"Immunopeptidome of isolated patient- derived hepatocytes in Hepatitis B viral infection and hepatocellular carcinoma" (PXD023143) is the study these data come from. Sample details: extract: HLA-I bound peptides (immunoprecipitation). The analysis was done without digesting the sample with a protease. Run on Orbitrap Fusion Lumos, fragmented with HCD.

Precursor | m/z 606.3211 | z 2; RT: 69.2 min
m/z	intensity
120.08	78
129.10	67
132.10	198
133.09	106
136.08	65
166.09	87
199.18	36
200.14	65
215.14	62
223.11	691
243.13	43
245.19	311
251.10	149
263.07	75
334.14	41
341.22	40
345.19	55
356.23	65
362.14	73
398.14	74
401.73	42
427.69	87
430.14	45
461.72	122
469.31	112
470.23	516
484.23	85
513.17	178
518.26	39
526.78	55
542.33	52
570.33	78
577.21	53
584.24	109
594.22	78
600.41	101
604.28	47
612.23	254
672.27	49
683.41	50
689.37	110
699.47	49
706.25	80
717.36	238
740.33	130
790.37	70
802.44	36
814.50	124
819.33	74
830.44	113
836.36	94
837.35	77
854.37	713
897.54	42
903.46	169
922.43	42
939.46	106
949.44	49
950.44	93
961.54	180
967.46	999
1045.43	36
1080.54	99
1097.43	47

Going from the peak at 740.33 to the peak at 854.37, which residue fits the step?
It works out to 114.04, which fits asparagine (N) (residue mass 114.04).

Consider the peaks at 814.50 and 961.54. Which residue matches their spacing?
The match is methionine (M) with oxidation: gap 147.04, residue mass 147.04.

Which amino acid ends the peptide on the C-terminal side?
Residue: leucine or isoleucine (L/I).

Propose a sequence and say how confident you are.
* SYM[Oxidation]DVKNILL | confident, 99%

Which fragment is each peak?
y1 = 132.10; imm(Y) = 136.08; a2 = 223.11; y2 = 245.19; b2 = 251.10; internal-M[Oxidation]D = 263.07; b3-CH4SO = 334.14; internal-NIL = 341.22; internal-KNI = 356.23; internal-M[Oxidation]DV = 362.14; b3 = 398.14; b7²⁺ = 427.69; internal-KNIL = 469.31; b8²⁺ = 484.23; b4 = 513.17; a5 = 584.24; b5-H2O = 594.22; y5 = 600.41; b5 = 612.23; y6 = 699.47; b6 = 740.33; b7-CH4SO = 790.37; y7 = 814.50; b7-H2O = 836.36; b7 = 854.37; y8-CH4SO = 897.54; b8-CH4SO = 903.46; a8 = 939.46; b8-H2O = 949.44; b8-NH3 = 950.44; y8 = 961.54; b8 = 967.46; b9 = 1080.54

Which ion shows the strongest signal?
m/z 967.46 corresponds to b8, i.e. the first 8 residues (SYMDVKNI), charge 1+.

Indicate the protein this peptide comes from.
Microsomal triglyceride transfer protein large subunit (MTTP, P55157), residues 553 to 562.